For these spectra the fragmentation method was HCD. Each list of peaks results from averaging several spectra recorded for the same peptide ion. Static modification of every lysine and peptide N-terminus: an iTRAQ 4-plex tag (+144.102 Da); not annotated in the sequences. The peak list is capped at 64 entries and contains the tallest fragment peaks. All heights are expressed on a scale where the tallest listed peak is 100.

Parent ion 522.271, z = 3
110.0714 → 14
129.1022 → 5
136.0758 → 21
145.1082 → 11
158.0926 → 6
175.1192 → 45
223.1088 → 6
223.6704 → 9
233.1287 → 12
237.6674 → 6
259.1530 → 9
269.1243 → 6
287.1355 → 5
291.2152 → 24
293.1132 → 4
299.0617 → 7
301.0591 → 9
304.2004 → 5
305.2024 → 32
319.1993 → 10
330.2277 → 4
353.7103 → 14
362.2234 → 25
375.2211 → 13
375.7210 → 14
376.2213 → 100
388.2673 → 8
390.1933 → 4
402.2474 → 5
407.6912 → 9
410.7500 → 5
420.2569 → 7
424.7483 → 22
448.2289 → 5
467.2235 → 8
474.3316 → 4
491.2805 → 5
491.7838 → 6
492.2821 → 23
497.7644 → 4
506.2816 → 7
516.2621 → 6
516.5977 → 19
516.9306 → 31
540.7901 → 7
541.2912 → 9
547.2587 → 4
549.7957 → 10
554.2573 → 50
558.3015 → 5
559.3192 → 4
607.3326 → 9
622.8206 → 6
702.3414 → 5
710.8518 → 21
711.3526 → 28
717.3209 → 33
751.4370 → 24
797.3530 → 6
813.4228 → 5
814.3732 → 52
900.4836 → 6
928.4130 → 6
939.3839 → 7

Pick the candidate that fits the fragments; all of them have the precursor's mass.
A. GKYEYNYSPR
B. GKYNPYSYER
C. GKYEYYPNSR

B
How many b and y ions does each candidate match? 5 for A, 15 for B and 5 for C.

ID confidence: very strong, 99%
Peak identities:
136.0758: imm. Y
145.1082: tag ion
158.0926: y1-NH3
175.1192: y1
237.6674: b2++
287.1355: y2-NH3
293.1132: int YE
319.1993: b3++
376.2213: b4++
407.6912: y6++
424.7483: b5++
467.2235: y3
474.3316: b2
497.7644: b6-NH3++
506.2816: b6++
516.5977: p-NH3+++
516.9306: p-NH3+++ isotope
540.7901: b7-H2O++
549.7957: b7++
554.2573: y4
717.3209: y5
751.4370: b4
797.3530: y6-NH3
814.3732: y6
928.4130: y7